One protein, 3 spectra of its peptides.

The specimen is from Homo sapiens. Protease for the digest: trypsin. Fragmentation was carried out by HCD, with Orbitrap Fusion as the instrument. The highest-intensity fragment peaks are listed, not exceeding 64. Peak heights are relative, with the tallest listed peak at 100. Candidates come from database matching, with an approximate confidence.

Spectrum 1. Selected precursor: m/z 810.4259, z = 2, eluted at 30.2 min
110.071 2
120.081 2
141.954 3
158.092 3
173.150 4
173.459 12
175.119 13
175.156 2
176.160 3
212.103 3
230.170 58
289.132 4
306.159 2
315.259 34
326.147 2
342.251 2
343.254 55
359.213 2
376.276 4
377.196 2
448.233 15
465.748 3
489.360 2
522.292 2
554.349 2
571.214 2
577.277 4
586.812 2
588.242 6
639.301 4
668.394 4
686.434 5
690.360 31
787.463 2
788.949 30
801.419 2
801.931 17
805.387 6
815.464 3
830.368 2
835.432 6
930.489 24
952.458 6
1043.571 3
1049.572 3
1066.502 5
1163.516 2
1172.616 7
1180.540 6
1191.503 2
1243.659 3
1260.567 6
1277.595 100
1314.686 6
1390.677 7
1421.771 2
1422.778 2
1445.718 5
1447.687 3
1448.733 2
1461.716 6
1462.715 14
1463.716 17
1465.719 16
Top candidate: [+229.1629]-LPNNFDIEAAMR
ID confidence: 0.99
Interpreted peaks:
m/z 1277.595: y11+
m/z 230.170: intact tag
m/z 343.254: b1+
m/z 315.259: a1+
m/z 690.360: y6+
m/z 930.489: b6+
m/z 448.233: y4+
m/z 175.119: y1+
m/z 1172.616: b8+
m/z 1180.540: y10+
m/z 805.387: y7+
m/z 1260.567: y11-NH3+
m/z 588.242: PNNFD internal
m/z 1314.686: b10+
m/z 952.458: y8+
m/z 1066.502: y9+
m/z 1445.718: b11+
m/z 289.132: y2-NH3+
m/z 639.301: y11++
m/z 668.394: b4+
m/z 577.277: y5+
m/z 1243.659: b9+
m/z 815.464: b5+
m/z 1043.571: b7+
m/z 158.092: y1-NH3+
m/z 212.103: PN internal
m/z 120.081: immonium F
m/z 326.147: PNN internal
m/z 377.196: y3+
m/z 801.419: parent-H2O++
m/z 306.159: y2+
m/z 554.349: b3+
m/z 787.463: a5+
m/z 1163.516: y10-NH3+

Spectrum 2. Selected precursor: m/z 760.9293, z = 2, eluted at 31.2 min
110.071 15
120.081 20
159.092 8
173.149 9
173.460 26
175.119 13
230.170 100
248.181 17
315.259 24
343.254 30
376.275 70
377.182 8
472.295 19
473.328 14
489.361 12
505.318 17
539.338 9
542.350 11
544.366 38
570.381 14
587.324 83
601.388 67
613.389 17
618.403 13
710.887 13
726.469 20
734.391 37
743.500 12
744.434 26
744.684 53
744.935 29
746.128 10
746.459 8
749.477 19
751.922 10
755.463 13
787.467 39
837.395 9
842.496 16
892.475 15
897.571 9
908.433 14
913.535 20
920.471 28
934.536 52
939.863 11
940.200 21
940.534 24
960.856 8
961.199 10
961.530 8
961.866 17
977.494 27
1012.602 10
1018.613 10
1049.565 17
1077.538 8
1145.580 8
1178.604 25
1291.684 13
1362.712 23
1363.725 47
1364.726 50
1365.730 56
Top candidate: [+229.1629]-IEDFWGPAK[+229.1629]
ID confidence: 0.99
Interpreted peaks:
m/z 230.170: intact tag
m/z 587.324: b3+
m/z 376.275: y1+
m/z 601.388: y4+
m/z 934.536: y6+
m/z 787.467: y5+
m/z 544.366: y3+
m/z 734.391: b4+
m/z 343.254: b1+
m/z 920.471: b5+
m/z 977.494: b6+
m/z 1178.604: y8+
m/z 315.259: a1+
m/z 120.081: immonium F
m/z 472.295: b2+
m/z 1049.565: y7+
m/z 892.475: a5+
m/z 751.922: parent-H2O++
m/z 1145.580: b8+
m/z 159.092: immonium W

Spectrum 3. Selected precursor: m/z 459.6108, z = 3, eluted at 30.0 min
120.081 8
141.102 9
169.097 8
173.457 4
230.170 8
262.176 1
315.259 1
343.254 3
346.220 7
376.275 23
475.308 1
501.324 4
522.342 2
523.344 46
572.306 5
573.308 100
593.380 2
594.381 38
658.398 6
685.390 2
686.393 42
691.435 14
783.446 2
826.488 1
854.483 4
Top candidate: [+229.1629]-LDDLPAFK[+229.1629]
ID confidence: 0.99
Interpreted peaks:
m/z 573.308: b3+
m/z 523.344: y2+
m/z 686.393: b4+
m/z 594.381: y3+
m/z 376.275: y1+
m/z 691.435: y4+
m/z 141.102: PA-CO internal
m/z 120.081: immonium F
m/z 169.097: PA internal
m/z 230.170: intact tag
m/z 346.220: y4++
m/z 658.398: a4+
m/z 854.483: b6+
m/z 343.254: b1+
m/z 783.446: b5+
m/z 826.488: a6+
m/z 315.259: a1+
m/z 262.176: y2++

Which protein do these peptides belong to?
Dynein axonemal heavy chain 7 (DNAH7, Q8WXX0).